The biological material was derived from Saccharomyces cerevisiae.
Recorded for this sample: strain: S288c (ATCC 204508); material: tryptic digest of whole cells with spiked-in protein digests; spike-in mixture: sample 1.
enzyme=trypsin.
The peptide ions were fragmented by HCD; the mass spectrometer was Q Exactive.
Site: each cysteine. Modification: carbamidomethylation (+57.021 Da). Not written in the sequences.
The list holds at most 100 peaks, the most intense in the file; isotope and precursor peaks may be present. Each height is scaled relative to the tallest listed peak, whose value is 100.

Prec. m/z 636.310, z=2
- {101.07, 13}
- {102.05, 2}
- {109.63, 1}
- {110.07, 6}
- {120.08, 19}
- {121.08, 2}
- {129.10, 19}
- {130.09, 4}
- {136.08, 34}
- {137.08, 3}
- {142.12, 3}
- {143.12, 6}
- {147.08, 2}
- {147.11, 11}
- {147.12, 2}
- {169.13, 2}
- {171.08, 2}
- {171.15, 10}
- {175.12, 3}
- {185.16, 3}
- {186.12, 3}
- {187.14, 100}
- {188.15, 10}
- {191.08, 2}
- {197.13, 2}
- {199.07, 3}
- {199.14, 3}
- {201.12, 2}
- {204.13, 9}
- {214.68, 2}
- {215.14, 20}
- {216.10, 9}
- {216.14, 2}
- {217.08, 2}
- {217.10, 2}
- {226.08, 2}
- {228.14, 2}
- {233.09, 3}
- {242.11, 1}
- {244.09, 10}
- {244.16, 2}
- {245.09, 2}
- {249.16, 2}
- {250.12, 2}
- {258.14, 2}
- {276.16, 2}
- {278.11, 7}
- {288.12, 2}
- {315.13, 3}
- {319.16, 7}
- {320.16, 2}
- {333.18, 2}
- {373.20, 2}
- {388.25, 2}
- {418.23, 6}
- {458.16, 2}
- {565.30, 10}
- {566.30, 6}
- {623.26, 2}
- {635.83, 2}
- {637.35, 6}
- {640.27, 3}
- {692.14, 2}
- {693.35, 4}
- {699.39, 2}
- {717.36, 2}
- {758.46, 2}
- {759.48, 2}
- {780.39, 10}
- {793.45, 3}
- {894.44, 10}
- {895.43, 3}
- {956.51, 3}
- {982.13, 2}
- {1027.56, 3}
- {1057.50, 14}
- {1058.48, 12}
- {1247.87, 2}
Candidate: TIYNSQFVDGK (good, 90%)
Modifications: none
Formula: C57H86N14O19
Calculated mass: 1270.6194 Da
Matched intensity: 69%
From protein: t-SNARE affecting a late Golgi compartment protein 2 (TLG2, Q08144)
Taxon: Saccharomyces cerevisiae
Peaks accounted for: 101.07 is imm(Q); 120.08 is imm(F); 121.08 is imm(F) M+1; 129.10 is y1-18; 130.09 is y1-17; 136.08 is imm(Y); 137.08 is imm(Y) M+1; 147.11 is y1; 186.12 is y2-18; 187.14 is a2; 188.15 is a2 M+1; 197.13 is b2-18; 204.13 is y2; 215.14 is b2; 216.10 is SQ internal; 216.14 is b2 M+1; 217.10 is SQ internal M+1; 250.12 is YN-28 internal; 278.11 is YN internal; 319.16 is y3; 418.23 is y4; 565.30 is y5; 566.30 is y5 M+1; 693.35 is y6; 780.39 is y7; 894.44 is y8; 1057.50 is y9